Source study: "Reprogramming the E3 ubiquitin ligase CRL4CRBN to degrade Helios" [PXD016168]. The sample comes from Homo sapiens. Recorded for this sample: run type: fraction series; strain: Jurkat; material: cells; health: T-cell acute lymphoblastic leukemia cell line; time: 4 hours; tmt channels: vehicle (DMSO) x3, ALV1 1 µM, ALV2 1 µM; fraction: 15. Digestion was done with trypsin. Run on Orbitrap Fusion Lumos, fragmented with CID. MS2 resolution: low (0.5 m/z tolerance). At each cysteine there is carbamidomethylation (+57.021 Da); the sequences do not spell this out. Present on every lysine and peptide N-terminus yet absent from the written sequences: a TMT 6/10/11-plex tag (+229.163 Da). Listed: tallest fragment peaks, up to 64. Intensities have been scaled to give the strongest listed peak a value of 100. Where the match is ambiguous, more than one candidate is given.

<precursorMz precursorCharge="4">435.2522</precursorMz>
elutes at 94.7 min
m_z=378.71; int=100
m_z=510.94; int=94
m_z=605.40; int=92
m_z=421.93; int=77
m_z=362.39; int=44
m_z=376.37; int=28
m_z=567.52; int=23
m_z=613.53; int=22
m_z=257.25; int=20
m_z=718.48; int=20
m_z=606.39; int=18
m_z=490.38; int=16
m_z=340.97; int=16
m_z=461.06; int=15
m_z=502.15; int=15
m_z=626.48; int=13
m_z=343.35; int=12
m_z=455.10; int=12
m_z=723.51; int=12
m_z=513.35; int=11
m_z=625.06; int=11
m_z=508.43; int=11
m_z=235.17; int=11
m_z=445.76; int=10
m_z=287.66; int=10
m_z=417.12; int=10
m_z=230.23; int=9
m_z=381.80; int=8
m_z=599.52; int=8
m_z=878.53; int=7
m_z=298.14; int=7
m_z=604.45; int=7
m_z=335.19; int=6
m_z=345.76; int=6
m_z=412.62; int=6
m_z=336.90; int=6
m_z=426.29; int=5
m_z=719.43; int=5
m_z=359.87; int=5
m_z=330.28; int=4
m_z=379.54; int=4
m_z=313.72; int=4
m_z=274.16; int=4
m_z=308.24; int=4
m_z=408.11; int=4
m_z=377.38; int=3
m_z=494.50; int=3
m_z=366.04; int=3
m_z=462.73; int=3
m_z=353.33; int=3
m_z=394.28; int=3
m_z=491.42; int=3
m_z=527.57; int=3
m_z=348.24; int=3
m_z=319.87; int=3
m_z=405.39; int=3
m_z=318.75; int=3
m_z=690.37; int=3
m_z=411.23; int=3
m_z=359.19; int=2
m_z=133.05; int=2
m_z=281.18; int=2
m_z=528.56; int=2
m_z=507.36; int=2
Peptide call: LFDLCHPIHK (near certain)
Formula: C75[13C]8H130N18[15N]2O18S | Mass error: -0.3 ppm | Bond coverage: 9 of 9 | Protein: Structural maintenance of chromosomes protein 1B (SMC1B, Q8NDV3) | Residues: 519-528 | Organism: Homo sapiens | Observed mass: 1736.980 Da
Labelled peaks: y2 2+ = 257.25 | y5 3+ = 287.66 | y3 2+ = 313.72 | y6 3+ = 340.97 | b1 = 343.35 | y4 2+ = 362.39 | y1 = 376.37 | y1 13C = 377.38 | y7 3+ = 378.71 | y8 3+ = 417.12 | b9 3+ = 455.10 | b2 = 490.38 | b2 13C = 491.42 | b6 2+ = 508.43 | y6 2+ = 510.94 | y2 = 513.35 | y7 2+ = 567.52 | b3 = 605.40 | b3 13C = 606.39 | b8 2+ = 613.53 | y8 2+ = 625.06 | y3 = 626.48 | b4 = 718.48 | b4 13C = 719.43 | y4 = 723.51 | b5 = 878.53